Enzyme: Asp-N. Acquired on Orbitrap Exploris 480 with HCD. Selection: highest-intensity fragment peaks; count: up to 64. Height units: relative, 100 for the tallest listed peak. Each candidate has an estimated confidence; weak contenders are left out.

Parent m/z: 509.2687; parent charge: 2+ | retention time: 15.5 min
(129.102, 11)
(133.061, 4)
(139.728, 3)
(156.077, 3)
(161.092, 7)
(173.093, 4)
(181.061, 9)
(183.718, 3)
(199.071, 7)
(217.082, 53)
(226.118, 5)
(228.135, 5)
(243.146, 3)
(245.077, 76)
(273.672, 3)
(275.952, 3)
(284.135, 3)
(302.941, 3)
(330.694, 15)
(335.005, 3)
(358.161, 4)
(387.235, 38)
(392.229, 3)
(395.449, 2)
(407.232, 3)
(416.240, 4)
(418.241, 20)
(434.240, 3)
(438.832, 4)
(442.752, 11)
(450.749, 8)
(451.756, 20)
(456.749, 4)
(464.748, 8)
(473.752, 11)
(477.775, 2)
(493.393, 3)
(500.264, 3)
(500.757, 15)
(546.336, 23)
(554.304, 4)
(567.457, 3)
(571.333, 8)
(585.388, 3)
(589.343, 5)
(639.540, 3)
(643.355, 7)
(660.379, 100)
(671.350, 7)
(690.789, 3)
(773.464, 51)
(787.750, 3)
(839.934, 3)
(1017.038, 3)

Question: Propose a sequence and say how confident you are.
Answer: DEINKRTAA, secure

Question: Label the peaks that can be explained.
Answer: 161.09 = y2, 173.09 = int(TA), 217.08 = a2, 228.14 = int(IN), 243.15 = int(NK), 245.08 = b2, 273.67 = y5^2, 330.69 = y6^2, 358.16 = b3, 387.24 = y7^2, 418.24 = y4, 442.75 = y8-18^2, 451.76 = y8^2, 464.75 = b8^2, 500.26 = prec-18^2, 500.76 = prec-17^2, 546.34 = y5, 643.36 = y6-17, 660.38 = y6, 773.46 = y7

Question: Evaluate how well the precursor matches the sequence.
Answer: Theoretical m/z = 509.2698, thus error = -2.2 ppm.